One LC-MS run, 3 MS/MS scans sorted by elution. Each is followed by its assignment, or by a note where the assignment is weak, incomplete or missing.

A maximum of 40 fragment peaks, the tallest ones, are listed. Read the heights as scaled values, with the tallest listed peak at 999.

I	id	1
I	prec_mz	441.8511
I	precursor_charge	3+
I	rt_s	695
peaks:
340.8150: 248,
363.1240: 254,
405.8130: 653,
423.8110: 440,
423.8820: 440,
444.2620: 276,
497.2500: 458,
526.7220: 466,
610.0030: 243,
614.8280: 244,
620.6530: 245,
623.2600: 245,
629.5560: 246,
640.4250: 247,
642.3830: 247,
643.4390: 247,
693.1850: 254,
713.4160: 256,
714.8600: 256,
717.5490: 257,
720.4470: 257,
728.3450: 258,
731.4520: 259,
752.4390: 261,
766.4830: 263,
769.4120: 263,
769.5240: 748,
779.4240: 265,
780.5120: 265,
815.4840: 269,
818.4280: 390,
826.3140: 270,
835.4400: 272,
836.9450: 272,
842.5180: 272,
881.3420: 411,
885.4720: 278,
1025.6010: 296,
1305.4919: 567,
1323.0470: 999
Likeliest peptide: unassigned

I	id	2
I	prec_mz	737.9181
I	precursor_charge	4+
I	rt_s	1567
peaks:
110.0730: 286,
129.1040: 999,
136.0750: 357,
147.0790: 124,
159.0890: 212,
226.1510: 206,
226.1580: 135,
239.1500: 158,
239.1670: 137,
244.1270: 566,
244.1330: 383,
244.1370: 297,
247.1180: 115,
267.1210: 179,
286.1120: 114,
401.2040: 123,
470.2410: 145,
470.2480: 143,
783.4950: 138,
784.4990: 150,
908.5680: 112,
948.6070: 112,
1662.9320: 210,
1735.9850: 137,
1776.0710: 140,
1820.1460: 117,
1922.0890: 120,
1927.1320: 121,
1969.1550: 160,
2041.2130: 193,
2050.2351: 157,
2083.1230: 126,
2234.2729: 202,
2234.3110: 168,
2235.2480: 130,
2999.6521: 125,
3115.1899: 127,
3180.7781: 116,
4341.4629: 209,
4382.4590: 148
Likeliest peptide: no confident match

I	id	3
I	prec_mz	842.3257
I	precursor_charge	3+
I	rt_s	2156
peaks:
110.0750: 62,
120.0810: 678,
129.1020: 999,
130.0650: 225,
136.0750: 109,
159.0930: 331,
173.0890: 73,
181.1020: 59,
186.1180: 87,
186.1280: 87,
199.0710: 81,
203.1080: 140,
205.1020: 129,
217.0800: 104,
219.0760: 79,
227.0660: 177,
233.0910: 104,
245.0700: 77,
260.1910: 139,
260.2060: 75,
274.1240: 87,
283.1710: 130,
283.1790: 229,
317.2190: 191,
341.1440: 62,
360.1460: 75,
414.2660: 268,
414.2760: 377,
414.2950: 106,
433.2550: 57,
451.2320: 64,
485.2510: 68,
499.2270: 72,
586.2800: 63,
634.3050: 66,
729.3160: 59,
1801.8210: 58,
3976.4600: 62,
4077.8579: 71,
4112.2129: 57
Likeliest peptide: unassigned

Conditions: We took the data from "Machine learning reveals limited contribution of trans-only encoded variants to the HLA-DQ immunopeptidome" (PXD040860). The specimen is from Homo sapiens. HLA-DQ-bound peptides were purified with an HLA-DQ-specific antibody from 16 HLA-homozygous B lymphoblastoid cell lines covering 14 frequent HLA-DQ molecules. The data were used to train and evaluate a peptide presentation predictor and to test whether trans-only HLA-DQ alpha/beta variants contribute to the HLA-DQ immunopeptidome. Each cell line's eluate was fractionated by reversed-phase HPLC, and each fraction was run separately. No protease was added before measurement. Instrument | TripleTOF 5600.